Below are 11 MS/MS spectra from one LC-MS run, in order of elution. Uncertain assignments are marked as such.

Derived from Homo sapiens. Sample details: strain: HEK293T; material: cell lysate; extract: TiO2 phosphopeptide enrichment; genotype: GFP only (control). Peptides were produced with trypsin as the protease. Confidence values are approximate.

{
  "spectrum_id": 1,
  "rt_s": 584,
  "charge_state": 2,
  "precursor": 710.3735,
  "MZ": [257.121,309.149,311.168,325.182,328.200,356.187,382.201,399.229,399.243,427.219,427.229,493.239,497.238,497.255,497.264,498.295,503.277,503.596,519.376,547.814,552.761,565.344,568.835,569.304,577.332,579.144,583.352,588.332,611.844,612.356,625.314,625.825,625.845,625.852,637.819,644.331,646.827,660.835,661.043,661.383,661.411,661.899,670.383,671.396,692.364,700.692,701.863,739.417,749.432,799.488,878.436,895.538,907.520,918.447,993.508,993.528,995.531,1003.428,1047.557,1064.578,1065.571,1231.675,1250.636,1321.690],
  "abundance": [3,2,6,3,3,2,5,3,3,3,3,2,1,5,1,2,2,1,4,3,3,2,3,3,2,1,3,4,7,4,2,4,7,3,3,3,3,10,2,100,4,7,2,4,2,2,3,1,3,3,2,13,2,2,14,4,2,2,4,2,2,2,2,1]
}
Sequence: VAGGAAPSKPAS[Phospho]AKK, probability 0.85; else VAGGAAPS[Phospho]KPASAKK, probability 0.10
Marked peaks (first sequence):
b5 356.187
b6 427.229
y9++ 497.264
y12-H3PO4++ 547.814
y6-H3PO4 583.352
b14-H3PO4++ 588.332
y14-H3PO4++ 611.844
y13++ 625.314
y14++ 660.835
parent-H3PO4++ 661.383
parent-NH3++ 701.863
b9 739.417
y8-H2O 878.436
y9-H3PO4 895.538
y9 993.508
b13-H3PO4 1047.557

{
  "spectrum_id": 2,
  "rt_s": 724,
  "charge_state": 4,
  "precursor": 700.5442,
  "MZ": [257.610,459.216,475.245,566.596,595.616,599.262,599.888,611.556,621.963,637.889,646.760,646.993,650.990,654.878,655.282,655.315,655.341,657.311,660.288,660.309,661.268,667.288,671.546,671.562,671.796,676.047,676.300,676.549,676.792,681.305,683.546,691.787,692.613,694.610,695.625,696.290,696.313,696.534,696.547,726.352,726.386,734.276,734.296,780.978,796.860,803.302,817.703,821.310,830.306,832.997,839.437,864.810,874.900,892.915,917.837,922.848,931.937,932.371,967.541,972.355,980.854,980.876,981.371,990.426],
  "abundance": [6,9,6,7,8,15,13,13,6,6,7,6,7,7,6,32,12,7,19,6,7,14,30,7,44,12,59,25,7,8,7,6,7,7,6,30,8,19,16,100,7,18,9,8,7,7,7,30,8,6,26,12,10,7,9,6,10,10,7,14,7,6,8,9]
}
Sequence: KSDGAC[Carbamidomethyl]DSPSSDKENSS[Phospho]QIAQDHQK, probability 0.40; else KSDGAC[Carbamidomethyl]DSPSSDKENS[Phospho]SQIAQDHQK, probability 0.30; else KSDGAC[Carbamidomethyl]DSPSS[Phospho]DKENSSQIAQDHQK, probability 0.10; else KSDGAC[Carbamidomethyl]DSPS[Phospho]SDKENSSQIAQDHQK, probability 0.05
Marked peaks (first sequence):
b5 459.216
y8-H2O++ 475.245
b17+++ 611.556
y23++++ 646.760
y5 655.315
y17+++ 660.288
parent-H3PO4++++ 676.047
parent-NH3++++ 696.290
parent-NH3++++ iso1 696.534
parent-NH3++++ iso1 696.547
y6 726.352
b7 734.276
y20+++ 780.978
y13++ 796.860
b8-H2O 803.302
b8 821.310
y7 839.437
b18-NH3++ 972.355
b18++ 980.876
b18++ iso1 981.371

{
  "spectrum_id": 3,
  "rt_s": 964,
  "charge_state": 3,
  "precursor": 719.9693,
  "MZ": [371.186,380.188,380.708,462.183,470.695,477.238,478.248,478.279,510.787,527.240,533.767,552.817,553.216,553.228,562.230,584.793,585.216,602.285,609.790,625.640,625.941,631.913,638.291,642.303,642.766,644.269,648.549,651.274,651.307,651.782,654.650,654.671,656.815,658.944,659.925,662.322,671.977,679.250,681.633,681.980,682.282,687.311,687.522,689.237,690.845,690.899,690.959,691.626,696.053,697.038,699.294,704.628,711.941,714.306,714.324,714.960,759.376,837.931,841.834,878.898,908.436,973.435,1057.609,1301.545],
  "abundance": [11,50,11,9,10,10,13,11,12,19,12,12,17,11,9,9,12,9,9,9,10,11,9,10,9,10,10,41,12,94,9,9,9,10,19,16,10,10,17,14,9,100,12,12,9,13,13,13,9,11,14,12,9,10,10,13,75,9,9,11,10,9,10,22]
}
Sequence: S[Phospho]PPREGSQGELT[Phospho]PANSQSR, probability 0.75; else SPPREGS[Phospho]QGELT[Phospho]PANSQSR, probability 0.15
Marked peaks (first sequence):
y7-H2O++ 371.186
y7++ 380.188
y8-NH3++ 462.183
y8++ 470.695
y4 477.238
y9-H3PO4++ 478.248
y9++ 527.240
b10++ 553.216
b12-H3PO4++ 651.274
y6 662.322
parent-H3PO4+++ 687.311
y7 759.376
b12-H3PO4 1301.545

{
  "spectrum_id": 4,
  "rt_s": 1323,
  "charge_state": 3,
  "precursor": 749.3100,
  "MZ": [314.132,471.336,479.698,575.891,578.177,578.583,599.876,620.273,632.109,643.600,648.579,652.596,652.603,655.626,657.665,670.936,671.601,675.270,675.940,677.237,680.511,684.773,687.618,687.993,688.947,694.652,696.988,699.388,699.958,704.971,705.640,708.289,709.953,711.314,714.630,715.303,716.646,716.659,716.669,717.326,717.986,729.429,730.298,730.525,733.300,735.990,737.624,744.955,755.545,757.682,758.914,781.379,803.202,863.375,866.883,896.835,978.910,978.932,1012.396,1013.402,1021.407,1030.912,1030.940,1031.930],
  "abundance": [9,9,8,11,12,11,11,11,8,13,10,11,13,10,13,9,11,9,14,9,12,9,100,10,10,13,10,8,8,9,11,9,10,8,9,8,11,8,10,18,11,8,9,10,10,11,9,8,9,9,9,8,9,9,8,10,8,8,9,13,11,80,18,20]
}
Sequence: GQPAS[Phospho]PSAHMVSHSHS[Phospho]PSVVS, probability 0.25; else GQPAS[Phospho]PSAHMVS[Phospho]HSHSPSVVS, probability 0.10; else GQPAS[Phospho]PSAHMVSHS[Phospho]HSPSVVS, probability 0.05
Marked peaks (first sequence):
b13-H2O++ 675.270
y19+++ 687.618
parent-H3PO4+++ 716.646
y20+++ 730.298
y8-H3PO4 781.379
y16++ 863.375
b19-H2O++ 1012.396
b19++ 1021.407
y19++ 1030.912

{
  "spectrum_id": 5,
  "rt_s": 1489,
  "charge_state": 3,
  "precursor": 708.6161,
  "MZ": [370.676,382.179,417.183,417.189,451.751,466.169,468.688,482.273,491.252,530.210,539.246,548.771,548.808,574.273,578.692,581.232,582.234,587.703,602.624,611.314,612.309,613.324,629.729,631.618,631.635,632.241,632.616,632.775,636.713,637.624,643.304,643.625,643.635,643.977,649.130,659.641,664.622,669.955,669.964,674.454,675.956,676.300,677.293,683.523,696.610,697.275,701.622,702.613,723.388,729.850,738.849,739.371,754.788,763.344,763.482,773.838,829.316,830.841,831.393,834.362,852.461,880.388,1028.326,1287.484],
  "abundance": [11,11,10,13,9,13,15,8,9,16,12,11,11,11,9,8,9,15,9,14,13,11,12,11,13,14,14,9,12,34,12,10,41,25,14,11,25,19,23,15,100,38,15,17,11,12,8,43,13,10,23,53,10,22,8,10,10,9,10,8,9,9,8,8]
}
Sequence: EHGQES[Phospho]LS[Phospho]DELQETHPK, probability 0.99
Marked peaks:
b7-H3PO4++ 382.179
y4 482.273
y8++ 491.252
y9++ 548.771
b5 581.232
b10-H3PO4++ 587.703
y5 611.314
parent-H3PO4+++ 675.956
parent-H2O+++ 702.613
y6 739.371
b7-H3PO4 763.344
y7 852.461
y15-H3PO4++ 880.388
b8 1028.326
b11-H3PO4 1287.484

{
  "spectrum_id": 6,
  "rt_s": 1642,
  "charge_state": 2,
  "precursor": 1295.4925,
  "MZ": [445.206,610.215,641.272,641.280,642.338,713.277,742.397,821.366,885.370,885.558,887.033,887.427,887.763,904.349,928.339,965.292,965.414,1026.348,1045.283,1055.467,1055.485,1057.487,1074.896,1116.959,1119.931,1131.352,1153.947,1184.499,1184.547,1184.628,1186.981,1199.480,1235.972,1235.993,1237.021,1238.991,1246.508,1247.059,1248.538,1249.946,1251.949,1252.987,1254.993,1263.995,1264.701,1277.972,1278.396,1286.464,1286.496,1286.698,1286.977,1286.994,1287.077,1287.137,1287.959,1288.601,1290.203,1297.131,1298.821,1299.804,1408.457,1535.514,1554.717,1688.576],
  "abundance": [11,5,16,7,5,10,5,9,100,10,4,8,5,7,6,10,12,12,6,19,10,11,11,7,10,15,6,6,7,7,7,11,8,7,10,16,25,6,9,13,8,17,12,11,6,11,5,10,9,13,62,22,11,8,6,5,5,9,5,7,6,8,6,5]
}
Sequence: QASASY[Phospho]DSEEEEEGLPM[Oxidation]SYDEK, probability 0.30; else QASASYDS[Phospho]EEEEEGLPM[Oxidation]SYDEK, probability 0.20
Marked peaks (first sequence):
b5 445.206
y5 641.280
y7-CH4SO 821.366
y7 885.370
y9 1055.467
b10-NH3 1131.352
parent-H3PO4++ 1246.508
parent-H2O++ 1286.496
parent-NH3++ 1286.977
parent-H2O++ iso1 1286.994
b13 1535.514

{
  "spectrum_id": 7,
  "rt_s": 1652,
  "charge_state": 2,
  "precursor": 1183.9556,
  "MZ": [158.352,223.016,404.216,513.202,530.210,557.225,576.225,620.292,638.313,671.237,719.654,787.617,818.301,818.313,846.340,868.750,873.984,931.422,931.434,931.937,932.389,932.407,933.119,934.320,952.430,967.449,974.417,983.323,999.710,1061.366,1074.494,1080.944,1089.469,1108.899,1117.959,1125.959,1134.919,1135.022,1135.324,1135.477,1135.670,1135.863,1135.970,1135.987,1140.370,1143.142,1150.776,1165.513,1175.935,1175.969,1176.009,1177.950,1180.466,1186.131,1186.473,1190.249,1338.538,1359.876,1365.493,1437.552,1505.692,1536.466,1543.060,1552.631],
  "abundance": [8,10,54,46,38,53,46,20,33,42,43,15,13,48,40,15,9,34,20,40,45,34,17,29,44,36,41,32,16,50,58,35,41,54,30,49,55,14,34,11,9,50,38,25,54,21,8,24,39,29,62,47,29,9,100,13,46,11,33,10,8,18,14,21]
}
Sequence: DEETEDVLASNGYES[Phospho]DEQEK, probability 0.90
Marked peaks:
y3 404.216
b7 818.301
y7-H3PO4 846.340
b10 1089.469
y10-H3PO4 1180.466
b11-NH3 1186.473
y12-H3PO4 1338.538
y11 1365.493
b14 1552.631

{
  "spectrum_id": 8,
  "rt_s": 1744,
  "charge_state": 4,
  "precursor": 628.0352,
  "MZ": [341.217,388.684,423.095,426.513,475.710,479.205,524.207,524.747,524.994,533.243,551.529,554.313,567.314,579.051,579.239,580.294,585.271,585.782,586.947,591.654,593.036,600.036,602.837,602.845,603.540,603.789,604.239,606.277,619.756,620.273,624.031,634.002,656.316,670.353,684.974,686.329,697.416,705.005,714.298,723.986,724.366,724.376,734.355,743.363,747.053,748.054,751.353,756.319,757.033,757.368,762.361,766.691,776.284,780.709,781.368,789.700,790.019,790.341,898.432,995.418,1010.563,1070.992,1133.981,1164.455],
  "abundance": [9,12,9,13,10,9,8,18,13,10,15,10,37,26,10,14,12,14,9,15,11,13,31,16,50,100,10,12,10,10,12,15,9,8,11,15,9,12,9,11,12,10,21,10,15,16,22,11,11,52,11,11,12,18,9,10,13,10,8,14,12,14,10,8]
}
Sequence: AASS[Phospho]DQLRDNS[Phospho]PPPAFKPEPPK, probability 0.50; else AAS[Phospho]SDQLRDNS[Phospho]PPPAFKPEPPK, probability 0.35
Marked peaks (first sequence):
y3 341.217
y10++ 554.313
y5 567.314
y11++ 602.837
parent-H3PO4++++ 603.540
parent-H3PO4++++ iso1 603.789
b11-H3PO4++ 604.239
internal PAFKPE 670.353
y12++ 686.329
y18+++ 705.005
y13-H2O++ 734.355
y13++ 743.363
y9 1010.563

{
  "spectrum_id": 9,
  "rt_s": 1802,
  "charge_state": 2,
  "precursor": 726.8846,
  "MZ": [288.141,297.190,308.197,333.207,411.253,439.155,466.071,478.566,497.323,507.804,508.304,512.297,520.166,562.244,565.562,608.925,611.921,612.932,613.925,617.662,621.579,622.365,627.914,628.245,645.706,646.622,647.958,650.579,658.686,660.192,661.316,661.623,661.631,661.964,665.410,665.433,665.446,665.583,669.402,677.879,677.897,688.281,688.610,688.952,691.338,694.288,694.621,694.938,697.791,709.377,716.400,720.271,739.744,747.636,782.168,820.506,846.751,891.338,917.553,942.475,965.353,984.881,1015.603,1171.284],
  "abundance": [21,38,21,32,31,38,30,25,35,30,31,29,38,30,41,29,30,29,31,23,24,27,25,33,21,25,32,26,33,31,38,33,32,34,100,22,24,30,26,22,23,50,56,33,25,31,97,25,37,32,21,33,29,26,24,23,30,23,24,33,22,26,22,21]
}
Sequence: KET[Phospho]PPPLVPPAAR, probability 0.90
Marked peaks:
b3 439.155
y10++ 507.804
y10++ iso1 508.304
parent-H3PO4++ 677.897
y8 820.506
y9 917.553
b8 942.475

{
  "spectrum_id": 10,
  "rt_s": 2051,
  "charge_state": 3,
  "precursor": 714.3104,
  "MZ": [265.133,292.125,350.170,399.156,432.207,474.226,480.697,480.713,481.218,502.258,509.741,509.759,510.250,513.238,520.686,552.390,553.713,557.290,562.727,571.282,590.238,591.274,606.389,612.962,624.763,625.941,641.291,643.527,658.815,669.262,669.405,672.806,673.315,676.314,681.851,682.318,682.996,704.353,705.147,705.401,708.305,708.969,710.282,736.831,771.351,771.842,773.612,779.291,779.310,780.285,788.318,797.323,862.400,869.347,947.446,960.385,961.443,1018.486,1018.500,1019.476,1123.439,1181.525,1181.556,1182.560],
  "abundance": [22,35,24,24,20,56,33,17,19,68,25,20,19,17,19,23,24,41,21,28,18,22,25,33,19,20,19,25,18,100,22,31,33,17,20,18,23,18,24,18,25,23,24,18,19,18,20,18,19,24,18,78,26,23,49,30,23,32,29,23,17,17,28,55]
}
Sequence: KAEDLFQDAYYQS[Phospho]PETR, probability 0.99
Marked peaks:
internal YQ 292.125
y6-H3PO4++ 350.170
y6++ 399.156
b8++ 474.226
y7++ 480.697
y4 502.258
b9++ 509.741
y8-H3PO4++ 513.238
y8-NH3++ 553.713
b5 557.290
y5-H3PO4 571.282
b10++ 591.274
y5 669.262
b11++ 672.806
b6 704.353
parent-H2O+++ 708.305
y11-H2O++ 710.282
b12++ 736.831
b13-H3PO4++ 771.351
y6-H2O 779.310
y6-NH3 780.285
y6 797.323
y7-H3PO4 862.400
b8 947.446
y7 960.385
b9 1018.486
y8 1123.439
b10 1181.556

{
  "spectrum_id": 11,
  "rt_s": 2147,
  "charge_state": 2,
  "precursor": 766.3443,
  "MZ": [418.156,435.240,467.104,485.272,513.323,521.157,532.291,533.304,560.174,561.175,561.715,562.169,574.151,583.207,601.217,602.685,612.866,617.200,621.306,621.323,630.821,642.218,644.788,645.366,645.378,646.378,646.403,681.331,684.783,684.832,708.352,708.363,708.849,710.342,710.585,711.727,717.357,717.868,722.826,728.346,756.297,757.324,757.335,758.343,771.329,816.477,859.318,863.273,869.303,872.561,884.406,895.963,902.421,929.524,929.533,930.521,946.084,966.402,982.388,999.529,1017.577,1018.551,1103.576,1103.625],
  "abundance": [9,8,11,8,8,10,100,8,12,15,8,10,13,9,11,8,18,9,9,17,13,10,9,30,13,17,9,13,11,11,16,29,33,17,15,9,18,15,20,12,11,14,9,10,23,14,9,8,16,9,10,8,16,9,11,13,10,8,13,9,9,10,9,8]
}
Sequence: SSSS[Phospho]SSGGGLLPYPR, probability 0.25; else SSS[Phospho]SSSGGGLLPYPR, probability 0.20; else SS[Phospho]SSSSGGGLLPYPR, probability 0.20; else S[Phospho]SSSSSGGGLLPYPR, probability 0.15
Marked peaks (first sequence):
b5-H3PO4 418.156
y3 435.240
y4 532.291
y5 645.366
parent-H3PO4++ 717.357
y14++ 722.826
parent-H2O++ 757.335
b10-H2O 869.303
b11-H3PO4 902.421
y9 929.524
b11-H2O 982.388
y10-NH3 999.529
y11 1103.576